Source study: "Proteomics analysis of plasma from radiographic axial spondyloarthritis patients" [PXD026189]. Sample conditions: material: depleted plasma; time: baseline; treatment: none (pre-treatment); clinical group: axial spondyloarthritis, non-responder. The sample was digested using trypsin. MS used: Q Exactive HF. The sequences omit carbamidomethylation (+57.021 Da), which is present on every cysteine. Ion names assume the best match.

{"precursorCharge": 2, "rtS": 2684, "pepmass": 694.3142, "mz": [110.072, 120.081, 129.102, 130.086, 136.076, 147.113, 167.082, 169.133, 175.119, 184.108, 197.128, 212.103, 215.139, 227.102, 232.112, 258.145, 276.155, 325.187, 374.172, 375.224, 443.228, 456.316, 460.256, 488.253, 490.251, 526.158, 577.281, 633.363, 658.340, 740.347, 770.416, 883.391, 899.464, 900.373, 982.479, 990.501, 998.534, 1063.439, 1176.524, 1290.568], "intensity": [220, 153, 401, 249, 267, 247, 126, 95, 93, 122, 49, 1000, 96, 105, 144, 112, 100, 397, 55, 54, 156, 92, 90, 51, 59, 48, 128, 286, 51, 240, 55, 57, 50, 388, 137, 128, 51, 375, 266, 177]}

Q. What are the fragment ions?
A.
- 147.113: y1 +K
- 276.155: y2 +E
- 375.224: y3 +V
- 490.251: y4 +D
- 577.281: y5 +S
- 740.347: y6 +Y
- 900.373: y7 +C
- 1063.439: y8 +Y
- 1176.524: y9 +L
- 1290.568: y10 +N
- 212.103: b2 +PN
- 325.187: b3 +L
- 488.253: b4 +Y
- 129.102: y1-H2O
- 130.086: y1-NH3
- 258.145: y2-H2O
- 184.108: a2
- 460.256: a4
- 526.158: internal-CYSD
- 136.076: imm(Y)

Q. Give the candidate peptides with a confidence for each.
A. PNLYCYSDVEK, 99%

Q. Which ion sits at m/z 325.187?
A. You are looking at b3 at m/z 325.187, which corresponds to the first 3 residues (PNL), charge 1+.

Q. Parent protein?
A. Hemopexin (HPX, P02790), residues 431 to 441.